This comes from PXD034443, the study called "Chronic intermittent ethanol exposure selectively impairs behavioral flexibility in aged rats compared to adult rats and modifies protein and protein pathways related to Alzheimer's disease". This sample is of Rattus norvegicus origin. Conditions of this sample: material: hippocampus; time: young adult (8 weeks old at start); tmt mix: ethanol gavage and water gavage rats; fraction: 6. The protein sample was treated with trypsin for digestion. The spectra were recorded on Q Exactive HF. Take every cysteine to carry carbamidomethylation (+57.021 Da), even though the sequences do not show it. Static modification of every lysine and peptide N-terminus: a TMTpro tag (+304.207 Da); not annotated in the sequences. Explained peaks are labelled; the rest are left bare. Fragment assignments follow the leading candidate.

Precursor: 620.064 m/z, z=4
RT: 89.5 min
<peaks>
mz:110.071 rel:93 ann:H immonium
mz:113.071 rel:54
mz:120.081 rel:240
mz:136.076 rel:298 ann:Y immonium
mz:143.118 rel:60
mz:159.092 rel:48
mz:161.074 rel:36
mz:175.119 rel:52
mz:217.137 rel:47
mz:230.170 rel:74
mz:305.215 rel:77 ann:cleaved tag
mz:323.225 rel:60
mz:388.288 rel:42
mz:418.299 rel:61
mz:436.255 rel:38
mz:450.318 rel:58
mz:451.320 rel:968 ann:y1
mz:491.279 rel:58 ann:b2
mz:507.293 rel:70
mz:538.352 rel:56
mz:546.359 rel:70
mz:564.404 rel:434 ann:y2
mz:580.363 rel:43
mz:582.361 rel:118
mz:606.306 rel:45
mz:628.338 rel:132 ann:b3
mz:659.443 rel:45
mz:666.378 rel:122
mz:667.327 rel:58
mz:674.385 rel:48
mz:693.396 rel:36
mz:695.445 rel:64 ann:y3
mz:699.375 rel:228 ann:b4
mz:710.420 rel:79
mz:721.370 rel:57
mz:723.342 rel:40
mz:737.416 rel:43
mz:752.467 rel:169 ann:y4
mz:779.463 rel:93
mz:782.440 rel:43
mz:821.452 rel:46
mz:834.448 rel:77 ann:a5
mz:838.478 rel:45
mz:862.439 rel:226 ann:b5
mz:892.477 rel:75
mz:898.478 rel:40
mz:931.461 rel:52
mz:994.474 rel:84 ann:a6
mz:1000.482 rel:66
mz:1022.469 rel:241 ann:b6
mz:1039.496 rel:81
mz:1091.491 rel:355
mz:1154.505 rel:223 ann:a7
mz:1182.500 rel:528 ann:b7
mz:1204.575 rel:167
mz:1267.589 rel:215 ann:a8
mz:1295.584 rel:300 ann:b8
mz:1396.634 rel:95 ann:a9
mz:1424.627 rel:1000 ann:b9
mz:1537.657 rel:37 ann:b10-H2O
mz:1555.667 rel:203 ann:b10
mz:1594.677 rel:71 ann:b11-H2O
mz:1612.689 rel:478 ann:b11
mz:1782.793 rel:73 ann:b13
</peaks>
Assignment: ADHAYCCIEMGLGMIK (0.99)
Modifications: only the fixed ones
Theoretical neutral mass: 2476.2232 Da
Cleavages seen: 14 of 15
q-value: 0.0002
Precursor neutral mass: 2476.227 Da